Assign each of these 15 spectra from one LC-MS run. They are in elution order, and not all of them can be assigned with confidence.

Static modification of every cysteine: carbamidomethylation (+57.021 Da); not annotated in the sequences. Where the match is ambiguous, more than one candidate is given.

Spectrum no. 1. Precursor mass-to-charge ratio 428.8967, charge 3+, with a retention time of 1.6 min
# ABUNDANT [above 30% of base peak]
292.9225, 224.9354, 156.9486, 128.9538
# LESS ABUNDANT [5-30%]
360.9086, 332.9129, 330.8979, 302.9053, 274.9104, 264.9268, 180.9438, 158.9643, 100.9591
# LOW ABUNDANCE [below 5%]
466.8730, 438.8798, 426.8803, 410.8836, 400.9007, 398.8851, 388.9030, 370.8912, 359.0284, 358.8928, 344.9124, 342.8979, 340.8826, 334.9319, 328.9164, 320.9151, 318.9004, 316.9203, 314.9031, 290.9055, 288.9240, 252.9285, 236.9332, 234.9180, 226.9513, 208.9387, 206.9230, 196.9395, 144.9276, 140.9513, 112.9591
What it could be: not identified

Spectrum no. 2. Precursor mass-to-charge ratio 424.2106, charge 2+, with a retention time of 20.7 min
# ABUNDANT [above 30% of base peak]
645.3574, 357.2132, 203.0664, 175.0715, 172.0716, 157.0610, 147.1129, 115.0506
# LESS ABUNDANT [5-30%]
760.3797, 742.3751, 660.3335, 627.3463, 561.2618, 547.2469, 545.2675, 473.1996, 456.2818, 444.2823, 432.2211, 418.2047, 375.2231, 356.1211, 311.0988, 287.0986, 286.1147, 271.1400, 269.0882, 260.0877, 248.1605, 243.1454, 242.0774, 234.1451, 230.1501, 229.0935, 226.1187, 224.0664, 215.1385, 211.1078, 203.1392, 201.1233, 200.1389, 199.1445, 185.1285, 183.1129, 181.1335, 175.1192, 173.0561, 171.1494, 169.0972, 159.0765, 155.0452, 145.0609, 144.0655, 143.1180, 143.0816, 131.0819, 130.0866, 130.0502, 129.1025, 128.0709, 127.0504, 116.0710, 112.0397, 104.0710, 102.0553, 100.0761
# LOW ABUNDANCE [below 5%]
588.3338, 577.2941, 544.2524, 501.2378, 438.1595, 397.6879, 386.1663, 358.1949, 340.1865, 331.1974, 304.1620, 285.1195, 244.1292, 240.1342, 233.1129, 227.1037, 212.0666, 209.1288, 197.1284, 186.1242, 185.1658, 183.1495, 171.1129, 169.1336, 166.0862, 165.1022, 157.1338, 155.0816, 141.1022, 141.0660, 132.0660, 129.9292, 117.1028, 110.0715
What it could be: {"SDNSPLSK": "fair"}
Assigned peaks: 147.1129 = y1 | 234.1451 = y2 | 444.2823 = y4 | 645.3574 = y6 | 760.3797 = y7 | 203.0664 = b2 | 129.1025 = y1-18 | 130.0866 = y1-17 | 627.3463 = y6-18 | 742.3751 = y7-18 | 175.0715 = a2

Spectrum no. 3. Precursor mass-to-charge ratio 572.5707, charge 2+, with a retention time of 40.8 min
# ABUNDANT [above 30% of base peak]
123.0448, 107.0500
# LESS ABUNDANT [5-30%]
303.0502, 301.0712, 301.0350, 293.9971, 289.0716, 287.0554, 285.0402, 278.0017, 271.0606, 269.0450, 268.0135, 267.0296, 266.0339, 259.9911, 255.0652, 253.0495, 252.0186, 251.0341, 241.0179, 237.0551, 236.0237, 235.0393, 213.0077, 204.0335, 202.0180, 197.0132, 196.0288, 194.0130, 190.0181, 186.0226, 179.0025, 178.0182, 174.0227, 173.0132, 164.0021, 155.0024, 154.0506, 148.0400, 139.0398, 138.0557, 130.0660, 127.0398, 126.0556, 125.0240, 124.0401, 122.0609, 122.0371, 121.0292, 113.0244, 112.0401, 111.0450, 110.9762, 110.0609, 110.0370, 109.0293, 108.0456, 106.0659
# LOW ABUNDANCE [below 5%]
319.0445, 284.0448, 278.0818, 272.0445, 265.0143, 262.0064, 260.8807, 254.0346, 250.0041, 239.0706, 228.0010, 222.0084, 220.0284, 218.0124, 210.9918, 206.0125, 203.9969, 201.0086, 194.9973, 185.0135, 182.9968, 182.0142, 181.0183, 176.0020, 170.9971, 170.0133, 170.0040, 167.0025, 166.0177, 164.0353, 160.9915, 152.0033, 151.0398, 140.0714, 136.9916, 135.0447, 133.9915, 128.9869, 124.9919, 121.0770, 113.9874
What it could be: no confident match

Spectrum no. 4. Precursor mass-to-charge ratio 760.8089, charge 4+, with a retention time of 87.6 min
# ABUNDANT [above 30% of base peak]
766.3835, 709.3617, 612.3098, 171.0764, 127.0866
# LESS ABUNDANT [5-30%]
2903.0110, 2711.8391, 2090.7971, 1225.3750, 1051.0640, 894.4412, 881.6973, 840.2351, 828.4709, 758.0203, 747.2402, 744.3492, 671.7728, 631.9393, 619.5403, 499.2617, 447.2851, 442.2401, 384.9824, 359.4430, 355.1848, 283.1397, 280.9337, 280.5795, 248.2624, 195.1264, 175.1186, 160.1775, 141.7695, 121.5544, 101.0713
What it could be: unassigned

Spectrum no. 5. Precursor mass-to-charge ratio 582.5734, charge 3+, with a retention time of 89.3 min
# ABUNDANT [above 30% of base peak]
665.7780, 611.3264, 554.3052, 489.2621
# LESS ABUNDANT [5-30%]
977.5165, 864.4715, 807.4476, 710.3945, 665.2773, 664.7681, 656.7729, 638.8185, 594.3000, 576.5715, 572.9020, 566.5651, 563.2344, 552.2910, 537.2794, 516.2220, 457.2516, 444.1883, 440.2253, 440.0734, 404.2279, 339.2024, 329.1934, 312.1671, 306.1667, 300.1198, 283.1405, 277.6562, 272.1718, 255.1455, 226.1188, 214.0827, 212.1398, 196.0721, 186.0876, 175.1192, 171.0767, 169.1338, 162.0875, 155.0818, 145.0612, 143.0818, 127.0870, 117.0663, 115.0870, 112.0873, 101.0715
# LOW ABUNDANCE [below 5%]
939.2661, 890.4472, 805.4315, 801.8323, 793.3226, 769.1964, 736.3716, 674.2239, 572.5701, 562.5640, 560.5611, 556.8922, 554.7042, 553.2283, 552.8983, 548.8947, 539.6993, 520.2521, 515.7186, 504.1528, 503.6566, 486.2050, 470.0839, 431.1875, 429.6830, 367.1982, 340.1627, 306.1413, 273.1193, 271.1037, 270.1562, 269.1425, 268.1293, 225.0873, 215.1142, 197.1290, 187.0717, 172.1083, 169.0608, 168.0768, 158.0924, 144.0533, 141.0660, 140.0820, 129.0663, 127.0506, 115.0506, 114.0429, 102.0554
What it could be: unidentified

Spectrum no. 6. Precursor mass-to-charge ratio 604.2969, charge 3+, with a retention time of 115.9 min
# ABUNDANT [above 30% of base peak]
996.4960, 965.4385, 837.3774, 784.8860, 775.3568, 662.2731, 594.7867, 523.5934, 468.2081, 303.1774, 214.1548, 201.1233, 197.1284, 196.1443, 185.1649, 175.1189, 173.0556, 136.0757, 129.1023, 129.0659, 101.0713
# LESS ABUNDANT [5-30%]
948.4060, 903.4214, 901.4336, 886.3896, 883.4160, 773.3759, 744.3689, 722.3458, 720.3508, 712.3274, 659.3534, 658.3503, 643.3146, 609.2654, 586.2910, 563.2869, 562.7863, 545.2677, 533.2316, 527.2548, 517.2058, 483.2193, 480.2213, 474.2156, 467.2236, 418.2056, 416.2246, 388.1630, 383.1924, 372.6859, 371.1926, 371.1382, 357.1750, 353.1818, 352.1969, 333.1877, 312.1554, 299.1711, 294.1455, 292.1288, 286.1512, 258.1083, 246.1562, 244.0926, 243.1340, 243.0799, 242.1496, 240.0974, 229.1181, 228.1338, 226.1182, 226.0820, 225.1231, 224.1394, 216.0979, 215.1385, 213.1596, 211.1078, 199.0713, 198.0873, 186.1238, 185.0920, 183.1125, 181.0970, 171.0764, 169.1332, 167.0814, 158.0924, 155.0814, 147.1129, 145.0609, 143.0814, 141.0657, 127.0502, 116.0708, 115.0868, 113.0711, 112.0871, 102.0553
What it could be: no confident match
Several fragments fit a peptide of similar m/z: QIQDLEM(ox)SAR/2 at m/z 603.79, with 175.1189 = y1 | 242.1496 = b2 | 246.1562 = y2 | 333.1877 = y3 | 480.2213 = y4 | 609.2654 = y5 | 722.3458 = y6 | 837.3774 = y7 | 965.4385 = y8

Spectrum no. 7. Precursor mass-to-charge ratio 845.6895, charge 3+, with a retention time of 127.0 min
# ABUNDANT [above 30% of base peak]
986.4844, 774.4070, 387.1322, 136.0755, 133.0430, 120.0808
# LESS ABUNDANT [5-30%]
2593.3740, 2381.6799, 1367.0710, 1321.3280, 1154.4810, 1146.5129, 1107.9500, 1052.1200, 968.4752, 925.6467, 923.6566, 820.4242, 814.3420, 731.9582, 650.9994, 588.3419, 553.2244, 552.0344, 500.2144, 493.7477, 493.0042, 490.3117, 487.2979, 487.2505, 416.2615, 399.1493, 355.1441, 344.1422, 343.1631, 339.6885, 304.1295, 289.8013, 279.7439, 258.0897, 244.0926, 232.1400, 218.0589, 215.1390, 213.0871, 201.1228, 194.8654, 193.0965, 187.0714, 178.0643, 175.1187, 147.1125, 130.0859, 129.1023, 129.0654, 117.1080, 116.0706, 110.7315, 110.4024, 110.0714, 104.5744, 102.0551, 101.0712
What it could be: {"SSFPCELSTYGCCPDGETAALGR": "good"}
Modifications: only the fixed ones; Precursor mass error: -1.8 ppm; Stretches of unproven order: S1-S8, T9-C12, P14-D15, G16-E17, A20-L21
Assigned peaks: 175.1187 = y1 | 232.1400 = y2 | 416.2615 = y4 | 487.2979 = y5 | 588.3419 = y6 | 774.4070 = y8 | 986.4844 = y10 | 493.7477 = y10^2 | 1146.5129 = y11 | 814.3420 = y15^2 | 968.4752 = y10-18 | 304.1295 = b3-18 | 1154.4810 = b10-18 | 187.0714 = internal GE | 201.1228 = internal LS | 213.0871 = internal PD | 218.0589 = internal GC | 258.0897 = internal PC | 387.1322 = internal PCE | 399.1493 = internal PDGE | 500.2144 = internal PCEL | 102.0551 = imm(E) | 120.0808 = imm(F) | 133.0430 = imm(C(cam)) | 136.0755 = imm(Y)

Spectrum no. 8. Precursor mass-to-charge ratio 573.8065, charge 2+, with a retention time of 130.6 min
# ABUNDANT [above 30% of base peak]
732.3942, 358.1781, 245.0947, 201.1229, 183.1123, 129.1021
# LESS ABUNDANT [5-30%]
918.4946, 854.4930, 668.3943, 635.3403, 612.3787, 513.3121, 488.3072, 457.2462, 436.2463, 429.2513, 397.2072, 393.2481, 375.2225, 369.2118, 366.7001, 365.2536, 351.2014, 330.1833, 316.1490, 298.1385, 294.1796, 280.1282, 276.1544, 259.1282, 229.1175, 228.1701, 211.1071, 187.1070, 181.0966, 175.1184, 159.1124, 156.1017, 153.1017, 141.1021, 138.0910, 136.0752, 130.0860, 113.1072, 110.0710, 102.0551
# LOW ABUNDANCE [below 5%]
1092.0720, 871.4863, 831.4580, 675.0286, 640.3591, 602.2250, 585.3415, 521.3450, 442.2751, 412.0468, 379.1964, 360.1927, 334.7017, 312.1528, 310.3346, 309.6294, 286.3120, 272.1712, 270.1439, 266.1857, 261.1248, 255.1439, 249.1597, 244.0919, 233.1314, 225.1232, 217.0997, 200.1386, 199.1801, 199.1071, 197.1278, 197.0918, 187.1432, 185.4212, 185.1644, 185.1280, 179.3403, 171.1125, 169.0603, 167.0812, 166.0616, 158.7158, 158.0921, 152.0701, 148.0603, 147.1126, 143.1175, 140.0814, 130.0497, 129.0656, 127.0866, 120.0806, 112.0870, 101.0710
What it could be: {"EVSVPM(ox)IVKE": "firm"}
Modifications: oxidation on M6; Precursor mass error: -1.5 ppm; Stretches of unproven order: E1-V2
Assigned peaks: 148.0603 = y1 | 276.1544 = y2 | 375.2225 = y3 | 488.3072 = y4 | 635.3403 = y5 | 732.3942 = y6 | 366.7001 = y6^2 | 831.4580 = y7 | 918.4946 = y8 | 229.1175 = b2 | 316.1490 = b3 | 130.0497 = y1-18 | 259.1282 = y2-17 | 668.3943 = y6-64 | 334.7017 = y6-64^2 | 854.4930 = y8-64 | 211.1071 = b2-18 | 298.1385 = b3-18 | 397.2072 = b4-18 | 102.0551 = a1 | 201.1229 = a2 | 358.1781 = internal PM(ox)I | 360.1927 = internal M(ox)IV | 457.2462 = internal VPM(ox)I | 585.3415 = internal PM(ox)IVK

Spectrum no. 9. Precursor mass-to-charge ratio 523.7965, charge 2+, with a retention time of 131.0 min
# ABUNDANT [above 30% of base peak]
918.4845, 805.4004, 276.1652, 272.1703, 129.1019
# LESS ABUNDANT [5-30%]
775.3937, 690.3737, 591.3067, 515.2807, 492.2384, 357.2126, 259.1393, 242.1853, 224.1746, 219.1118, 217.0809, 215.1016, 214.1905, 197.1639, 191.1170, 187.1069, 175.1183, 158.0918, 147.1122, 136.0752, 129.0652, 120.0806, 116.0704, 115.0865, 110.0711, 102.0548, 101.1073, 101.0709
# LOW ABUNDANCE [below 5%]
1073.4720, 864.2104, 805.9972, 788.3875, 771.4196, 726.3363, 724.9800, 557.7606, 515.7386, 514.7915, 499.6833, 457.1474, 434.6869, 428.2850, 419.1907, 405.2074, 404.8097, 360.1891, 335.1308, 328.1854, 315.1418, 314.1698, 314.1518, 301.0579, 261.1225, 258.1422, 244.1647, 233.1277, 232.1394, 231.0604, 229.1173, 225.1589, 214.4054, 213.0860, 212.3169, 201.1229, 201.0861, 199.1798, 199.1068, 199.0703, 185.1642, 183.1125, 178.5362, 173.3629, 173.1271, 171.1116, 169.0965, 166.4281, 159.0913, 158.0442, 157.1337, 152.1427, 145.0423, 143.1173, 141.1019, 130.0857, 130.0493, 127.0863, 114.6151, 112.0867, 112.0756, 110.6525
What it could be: unknown

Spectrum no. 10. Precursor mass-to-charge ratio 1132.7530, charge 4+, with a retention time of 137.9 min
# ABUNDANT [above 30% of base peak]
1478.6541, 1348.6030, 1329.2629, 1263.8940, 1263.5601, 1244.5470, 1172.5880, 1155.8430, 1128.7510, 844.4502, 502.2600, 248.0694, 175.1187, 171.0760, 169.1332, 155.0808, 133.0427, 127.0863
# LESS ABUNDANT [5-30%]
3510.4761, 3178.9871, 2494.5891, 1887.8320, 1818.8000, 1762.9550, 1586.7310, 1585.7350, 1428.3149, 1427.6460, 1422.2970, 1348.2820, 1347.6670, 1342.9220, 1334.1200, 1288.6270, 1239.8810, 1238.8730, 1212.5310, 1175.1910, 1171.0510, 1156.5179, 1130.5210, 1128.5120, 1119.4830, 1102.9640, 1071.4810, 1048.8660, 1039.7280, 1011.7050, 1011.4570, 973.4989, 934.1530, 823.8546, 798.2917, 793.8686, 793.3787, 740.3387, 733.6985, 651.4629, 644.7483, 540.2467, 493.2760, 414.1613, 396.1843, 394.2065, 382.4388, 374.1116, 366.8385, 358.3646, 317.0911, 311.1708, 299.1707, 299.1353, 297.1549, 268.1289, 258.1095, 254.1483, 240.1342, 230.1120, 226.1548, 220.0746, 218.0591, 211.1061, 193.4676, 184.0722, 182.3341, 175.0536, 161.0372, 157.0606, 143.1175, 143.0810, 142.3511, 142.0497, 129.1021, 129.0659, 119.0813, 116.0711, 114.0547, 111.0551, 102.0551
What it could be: unknown

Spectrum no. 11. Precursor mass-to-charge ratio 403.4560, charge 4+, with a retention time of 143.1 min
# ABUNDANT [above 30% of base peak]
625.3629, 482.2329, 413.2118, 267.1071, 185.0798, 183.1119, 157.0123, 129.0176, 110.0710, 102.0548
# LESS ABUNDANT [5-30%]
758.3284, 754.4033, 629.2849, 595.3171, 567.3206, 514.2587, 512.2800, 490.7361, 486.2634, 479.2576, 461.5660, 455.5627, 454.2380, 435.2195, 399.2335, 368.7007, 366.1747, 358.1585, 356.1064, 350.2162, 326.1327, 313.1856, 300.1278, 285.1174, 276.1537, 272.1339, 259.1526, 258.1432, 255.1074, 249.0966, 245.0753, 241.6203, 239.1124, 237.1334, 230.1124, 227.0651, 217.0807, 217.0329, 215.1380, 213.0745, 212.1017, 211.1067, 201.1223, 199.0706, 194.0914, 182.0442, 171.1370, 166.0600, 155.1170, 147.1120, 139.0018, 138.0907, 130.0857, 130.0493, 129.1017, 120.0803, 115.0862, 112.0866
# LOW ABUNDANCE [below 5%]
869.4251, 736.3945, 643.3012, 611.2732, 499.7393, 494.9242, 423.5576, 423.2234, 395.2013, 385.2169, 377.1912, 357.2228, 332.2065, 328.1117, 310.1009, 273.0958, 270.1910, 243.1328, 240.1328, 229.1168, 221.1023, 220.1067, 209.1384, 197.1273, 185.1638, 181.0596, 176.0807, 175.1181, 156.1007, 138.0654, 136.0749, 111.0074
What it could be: not identified

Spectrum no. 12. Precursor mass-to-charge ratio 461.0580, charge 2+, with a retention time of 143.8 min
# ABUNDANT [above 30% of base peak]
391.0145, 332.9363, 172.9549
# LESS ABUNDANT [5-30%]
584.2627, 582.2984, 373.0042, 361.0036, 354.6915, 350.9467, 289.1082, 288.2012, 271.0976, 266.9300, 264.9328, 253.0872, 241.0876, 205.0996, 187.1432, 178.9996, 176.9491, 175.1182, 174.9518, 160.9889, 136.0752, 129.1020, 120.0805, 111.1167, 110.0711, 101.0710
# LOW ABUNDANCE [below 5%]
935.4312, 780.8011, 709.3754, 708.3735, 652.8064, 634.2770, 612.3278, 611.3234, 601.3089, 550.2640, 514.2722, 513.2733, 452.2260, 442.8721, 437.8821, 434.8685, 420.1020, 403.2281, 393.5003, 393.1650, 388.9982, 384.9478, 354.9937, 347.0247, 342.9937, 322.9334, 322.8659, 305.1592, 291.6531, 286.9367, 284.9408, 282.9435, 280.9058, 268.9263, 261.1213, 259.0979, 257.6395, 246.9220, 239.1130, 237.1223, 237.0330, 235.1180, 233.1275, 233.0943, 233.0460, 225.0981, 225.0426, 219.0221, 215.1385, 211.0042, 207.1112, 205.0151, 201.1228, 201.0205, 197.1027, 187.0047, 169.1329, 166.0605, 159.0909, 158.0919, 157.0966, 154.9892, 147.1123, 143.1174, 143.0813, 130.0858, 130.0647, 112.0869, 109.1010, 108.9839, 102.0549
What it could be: no confident match

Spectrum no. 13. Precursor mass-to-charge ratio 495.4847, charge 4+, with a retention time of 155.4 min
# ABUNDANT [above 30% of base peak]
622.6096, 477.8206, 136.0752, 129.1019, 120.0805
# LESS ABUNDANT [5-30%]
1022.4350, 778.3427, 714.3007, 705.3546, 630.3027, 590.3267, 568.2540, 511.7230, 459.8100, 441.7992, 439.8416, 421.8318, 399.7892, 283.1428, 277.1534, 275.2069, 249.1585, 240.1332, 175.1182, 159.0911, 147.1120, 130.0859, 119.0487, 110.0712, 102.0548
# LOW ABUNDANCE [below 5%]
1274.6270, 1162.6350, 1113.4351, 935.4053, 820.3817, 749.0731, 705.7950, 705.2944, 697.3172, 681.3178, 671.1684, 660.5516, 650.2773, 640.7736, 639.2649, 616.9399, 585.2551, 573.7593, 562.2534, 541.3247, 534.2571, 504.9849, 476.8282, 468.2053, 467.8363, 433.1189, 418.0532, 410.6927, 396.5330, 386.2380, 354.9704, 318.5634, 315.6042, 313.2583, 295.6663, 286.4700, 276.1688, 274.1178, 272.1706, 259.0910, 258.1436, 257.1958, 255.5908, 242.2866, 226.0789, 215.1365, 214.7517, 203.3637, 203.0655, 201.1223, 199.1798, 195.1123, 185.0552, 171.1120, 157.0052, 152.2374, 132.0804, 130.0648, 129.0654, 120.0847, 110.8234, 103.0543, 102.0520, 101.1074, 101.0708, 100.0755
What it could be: not identified

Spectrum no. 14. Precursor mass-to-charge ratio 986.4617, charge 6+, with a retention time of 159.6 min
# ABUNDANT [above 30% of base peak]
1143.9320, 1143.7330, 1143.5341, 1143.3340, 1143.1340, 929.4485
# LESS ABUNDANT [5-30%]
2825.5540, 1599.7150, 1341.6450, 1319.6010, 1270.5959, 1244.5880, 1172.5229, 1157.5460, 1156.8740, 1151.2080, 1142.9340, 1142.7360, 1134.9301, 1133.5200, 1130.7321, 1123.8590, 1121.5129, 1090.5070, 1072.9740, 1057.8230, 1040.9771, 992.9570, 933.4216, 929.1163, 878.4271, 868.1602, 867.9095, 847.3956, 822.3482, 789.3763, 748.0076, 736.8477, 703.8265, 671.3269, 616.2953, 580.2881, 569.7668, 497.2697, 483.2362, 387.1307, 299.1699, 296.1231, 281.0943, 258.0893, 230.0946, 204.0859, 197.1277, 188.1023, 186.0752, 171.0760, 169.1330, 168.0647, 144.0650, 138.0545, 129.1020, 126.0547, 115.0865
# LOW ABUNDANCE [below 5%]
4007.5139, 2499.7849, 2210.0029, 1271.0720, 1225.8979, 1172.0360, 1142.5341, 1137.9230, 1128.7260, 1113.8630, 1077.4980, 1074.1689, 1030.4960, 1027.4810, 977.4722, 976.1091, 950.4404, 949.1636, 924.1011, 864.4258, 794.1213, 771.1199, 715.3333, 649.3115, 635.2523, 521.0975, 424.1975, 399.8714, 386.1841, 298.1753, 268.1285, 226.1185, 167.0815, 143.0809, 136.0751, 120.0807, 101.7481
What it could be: not identified

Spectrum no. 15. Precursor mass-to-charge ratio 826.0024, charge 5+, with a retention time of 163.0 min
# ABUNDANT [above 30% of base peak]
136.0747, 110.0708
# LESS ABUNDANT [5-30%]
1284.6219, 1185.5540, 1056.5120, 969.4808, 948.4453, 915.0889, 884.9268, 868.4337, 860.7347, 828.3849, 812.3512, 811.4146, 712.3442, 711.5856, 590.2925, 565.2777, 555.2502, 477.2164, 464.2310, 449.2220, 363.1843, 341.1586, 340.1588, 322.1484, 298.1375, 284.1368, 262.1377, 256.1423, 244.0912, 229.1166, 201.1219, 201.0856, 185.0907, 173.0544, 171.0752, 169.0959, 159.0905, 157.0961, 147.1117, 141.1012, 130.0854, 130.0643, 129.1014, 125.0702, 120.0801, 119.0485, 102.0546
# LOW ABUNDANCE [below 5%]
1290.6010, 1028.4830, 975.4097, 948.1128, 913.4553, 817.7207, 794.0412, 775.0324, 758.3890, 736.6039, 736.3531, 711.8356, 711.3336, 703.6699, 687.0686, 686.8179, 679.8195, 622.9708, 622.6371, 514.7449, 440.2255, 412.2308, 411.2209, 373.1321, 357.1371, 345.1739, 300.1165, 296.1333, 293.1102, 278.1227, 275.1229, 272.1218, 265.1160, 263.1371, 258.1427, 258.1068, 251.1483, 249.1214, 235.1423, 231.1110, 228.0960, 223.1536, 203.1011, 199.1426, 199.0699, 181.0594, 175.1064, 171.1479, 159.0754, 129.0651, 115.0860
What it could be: no reliable match

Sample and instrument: Source species: Brugia malayi. Conditions of this sample: material: whole worms; time: adult male; treatment: PNGase F deglycosylation in 18O water; extract: total tryptic peptides (no enrichment). Proteolytic enzyme: trypsin. MS used: Q Exactive.